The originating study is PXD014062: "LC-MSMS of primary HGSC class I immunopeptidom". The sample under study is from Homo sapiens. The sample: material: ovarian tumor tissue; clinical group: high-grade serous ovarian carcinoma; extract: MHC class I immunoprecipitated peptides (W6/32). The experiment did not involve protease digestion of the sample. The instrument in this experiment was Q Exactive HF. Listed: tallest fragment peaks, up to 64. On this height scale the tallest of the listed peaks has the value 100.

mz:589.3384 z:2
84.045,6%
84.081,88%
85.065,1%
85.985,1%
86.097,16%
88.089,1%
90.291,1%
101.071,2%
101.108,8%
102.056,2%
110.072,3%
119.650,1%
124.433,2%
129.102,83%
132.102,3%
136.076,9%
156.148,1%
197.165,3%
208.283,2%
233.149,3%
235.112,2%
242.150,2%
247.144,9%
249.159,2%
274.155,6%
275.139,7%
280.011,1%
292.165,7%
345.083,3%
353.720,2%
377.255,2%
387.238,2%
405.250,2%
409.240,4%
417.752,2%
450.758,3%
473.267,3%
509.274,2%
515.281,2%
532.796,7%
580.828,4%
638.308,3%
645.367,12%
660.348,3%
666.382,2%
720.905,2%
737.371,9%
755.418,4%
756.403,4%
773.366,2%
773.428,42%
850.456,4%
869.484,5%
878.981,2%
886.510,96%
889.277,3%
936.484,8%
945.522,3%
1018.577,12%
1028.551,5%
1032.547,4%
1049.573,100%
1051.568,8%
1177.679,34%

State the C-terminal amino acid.
L/I, that is, leucine or isoleucine.

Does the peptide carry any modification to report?
Nope.

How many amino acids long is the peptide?
Peptide length = 9 residues.

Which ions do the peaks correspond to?
y1 (132.102), y2 (233.149), y5 (645.367), y6 (773.428), y7 (886.510), y8 (1049.573), b2 (292.165), b3 (405.250), b6 2+ (409.240), b7 (945.522), b7 2+ (473.267), y6-H2O (755.418), y6-NH3 (756.403), y7-NH3 (869.484), y8-NH3 (1032.547), b2-H2O (274.155), b2-NH3 (275.139), b3-H2O (387.238), b8-NH3 2+ (515.281), a1 (101.108), a3 (377.255), precursor-NH3 2+ (580.828), IQ internal (242.150), immonium Q-NH3 (84.045), immonium K-NH3 (84.081), immonium L/I (86.097), immonium Q (101.071), immonium Y (136.076)

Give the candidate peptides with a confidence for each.
KYIQRQQTI (secure, 98%)

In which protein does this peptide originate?
Interferon-induced GTP-binding protein Mx2 (MX2, P20592), residues 251 to 259.

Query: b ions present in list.
b2, b3, b6 and b7.

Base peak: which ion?
m/z 1049.573 is assigned as y8, that is, the last 8 residues (YIQRQQTI), charge 1+.

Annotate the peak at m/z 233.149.
m/z 233.149 corresponds to y2, i.e. the last 2 residues (TI), charge 1+.